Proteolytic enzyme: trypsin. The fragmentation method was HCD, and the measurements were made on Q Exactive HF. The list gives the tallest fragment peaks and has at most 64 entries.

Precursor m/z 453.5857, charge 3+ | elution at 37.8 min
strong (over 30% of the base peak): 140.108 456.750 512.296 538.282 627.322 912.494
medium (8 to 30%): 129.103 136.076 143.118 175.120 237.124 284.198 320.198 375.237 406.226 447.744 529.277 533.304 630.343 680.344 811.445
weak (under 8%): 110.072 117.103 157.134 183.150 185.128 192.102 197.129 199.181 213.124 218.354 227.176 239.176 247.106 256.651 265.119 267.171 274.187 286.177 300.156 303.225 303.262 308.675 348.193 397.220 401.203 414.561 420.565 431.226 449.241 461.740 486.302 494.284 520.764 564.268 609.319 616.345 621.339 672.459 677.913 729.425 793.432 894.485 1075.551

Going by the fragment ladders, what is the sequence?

The precursor sits at m/z 453.5857 with charge 3+, so the neutral mass is 1357.735 Da.

Here is the y series, read from the C-terminus and starting from water plus a proton (19.018):
y1 175.120: +156.102 = R
y2 274.187: +99.067 = V
y3 375.237: +101.050 = T
y4 512.296: +137.059 = H
y5 627.322: +115.026 = D
y ion 811.445: +184.123 = possibly A + L/I (order not shown)
y ion 912.494: +101.049 = T
y ion 1075.551: +163.057 = Y
What remains between the final y ion and the whole peptide (MH+)? 283.19 = a stretch of undetermined residues

Putting the steps together: [283.19 Da]YT[184.123 Da]DHTVR. This is not a full sequence.

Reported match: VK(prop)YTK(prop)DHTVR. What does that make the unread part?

283.19 Da is VK(prop), whose residues add up to 283.190.
184.123 Da is K(prop), whose residues add up to 184.121.
The whole peptide comes to 1357.735 Da, against 1357.735 measured.

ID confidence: 90%
Ion assignments: 538.282 -> y8++, 456.750 -> y7++, 512.296 -> y4+, 627.322 -> y5+, 912.494 -> y7+, 630.343 -> y9++, 811.445 -> y6+, 136.076 -> Imm-Y, 320.198 -> int K(prop)Y-CO, 175.120 -> y1+, 375.237 -> y3+, 406.226 -> y6++, 529.277 -> y8-H2O++, 284.198 -> b2+, 447.744 -> y7-H2O++, 237.124 -> int YT-CO, 274.187 -> y2+, 621.339 -> y9-H2O++, 420.565 -> y9+++, 1075.551 -> y8+, 267.171 -> b2-NH3+, 397.220 -> y6-H2O++, 793.432 -> y6-H2O+, 449.241 -> int K(prop)YT, 348.193 -> int K(prop)Y, 286.177 -> int TK(prop), 265.119 -> int YT, 894.485 -> y7-H2O+, 110.072 -> Imm-H, 300.156 -> int K(prop)D, 401.203 -> int TK(prop)D, 494.284 -> y4-H2O+, 256.651 -> y4++, 564.268 -> int YTK(prop)D, 247.106 -> int YT-H2O